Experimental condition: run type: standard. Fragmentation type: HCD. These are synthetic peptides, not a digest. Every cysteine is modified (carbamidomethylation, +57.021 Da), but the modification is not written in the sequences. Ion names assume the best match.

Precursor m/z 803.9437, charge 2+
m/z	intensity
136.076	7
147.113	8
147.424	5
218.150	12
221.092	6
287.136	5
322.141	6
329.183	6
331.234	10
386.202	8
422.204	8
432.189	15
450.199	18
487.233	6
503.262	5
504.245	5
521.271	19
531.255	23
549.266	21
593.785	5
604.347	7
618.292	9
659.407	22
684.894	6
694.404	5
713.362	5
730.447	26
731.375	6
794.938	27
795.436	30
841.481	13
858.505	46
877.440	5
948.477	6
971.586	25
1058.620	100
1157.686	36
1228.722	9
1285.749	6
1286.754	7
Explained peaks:
m/z 136.076: imm Y
m/z 147.113: y1
m/z 218.150: y2
m/z 221.092: b2
m/z 287.136: GTGA internal
m/z 322.141: b3
m/z 329.183: SIQ internal
m/z 331.234: y3
m/z 422.204: a5
m/z 432.189: b5-H2O
m/z 450.199: b5
m/z 521.271: a6
m/z 531.255: b6-H2O
m/z 549.266: b6
m/z 618.292: b7-H2O
m/z 659.407: y7
m/z 684.894: y15-H2O++
m/z 730.447: y8
m/z 731.375: b8-H2O
m/z 794.938: precursor-H2O++
m/z 795.436: precursor-NH3++
m/z 841.481: y9-NH3
m/z 858.505: y9
m/z 877.440: b9
m/z 948.477: b10
m/z 971.586: y10
m/z 1058.620: y11
m/z 1157.686: y12
m/z 1228.722: y13
m/z 1285.749: y14
m/z 1286.754: y14 M+1
Candidates:
1. YGTGAVSIQAGSALLAK: 0.99
Modified residues: none
Calculated mass: 1605.8726 Da
Error: +0.1 ppm
Matched intensity: 92%
Bonds covered: 12 of 16
Precursor neutral mass: 1605.873 Da